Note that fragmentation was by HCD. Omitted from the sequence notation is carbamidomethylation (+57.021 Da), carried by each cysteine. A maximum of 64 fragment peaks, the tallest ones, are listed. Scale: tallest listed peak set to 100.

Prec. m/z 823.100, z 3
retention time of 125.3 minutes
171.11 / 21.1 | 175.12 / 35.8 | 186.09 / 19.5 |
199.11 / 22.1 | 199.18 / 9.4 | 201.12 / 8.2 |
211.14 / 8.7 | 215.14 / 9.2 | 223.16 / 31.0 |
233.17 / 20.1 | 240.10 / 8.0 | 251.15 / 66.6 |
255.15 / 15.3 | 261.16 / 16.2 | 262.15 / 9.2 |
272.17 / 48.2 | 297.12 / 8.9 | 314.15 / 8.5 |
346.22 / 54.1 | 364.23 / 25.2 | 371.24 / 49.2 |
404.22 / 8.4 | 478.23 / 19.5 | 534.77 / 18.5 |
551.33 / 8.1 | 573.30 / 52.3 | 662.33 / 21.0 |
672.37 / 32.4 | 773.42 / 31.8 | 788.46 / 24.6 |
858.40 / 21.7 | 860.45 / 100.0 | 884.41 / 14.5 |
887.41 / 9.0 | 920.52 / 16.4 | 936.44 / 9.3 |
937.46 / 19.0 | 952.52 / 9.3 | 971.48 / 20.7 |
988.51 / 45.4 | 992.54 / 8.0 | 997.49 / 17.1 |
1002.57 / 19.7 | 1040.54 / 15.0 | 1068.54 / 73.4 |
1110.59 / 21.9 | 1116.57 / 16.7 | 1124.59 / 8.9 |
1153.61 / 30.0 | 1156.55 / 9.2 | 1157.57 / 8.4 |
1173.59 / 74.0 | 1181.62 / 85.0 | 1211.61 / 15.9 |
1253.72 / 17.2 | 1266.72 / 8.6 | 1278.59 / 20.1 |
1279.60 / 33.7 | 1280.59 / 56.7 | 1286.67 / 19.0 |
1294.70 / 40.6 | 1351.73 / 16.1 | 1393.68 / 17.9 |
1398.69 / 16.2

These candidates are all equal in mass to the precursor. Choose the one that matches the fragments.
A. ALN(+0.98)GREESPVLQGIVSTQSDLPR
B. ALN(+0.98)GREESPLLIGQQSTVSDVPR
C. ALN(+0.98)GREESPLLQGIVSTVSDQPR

B, ALN(+0.98)GREESPLLIGQQSTVSDVPR.

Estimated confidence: 99%
Fragment assignments:
y1: 175.12
y2: 272.17
y3: 371.24
y5: 573.30
y6: 672.37
y7: 773.42
y8: 860.45
y9: 988.51
y10: 1116.57
y11: 1173.59
y12: 1286.67
b8: 858.40
b9 2+: 478.23
b10: 1068.54
b10 2+: 534.77
b11: 1181.62
b12: 1294.70
b13: 1351.73
y2-NH3: 255.15
y9-NH3: 971.48
a10: 1040.54
internal-IG: 171.11
internal-GQ: 186.09
internal-TV: 201.12
internal-PL: 211.14
internal-GQQ: 314.15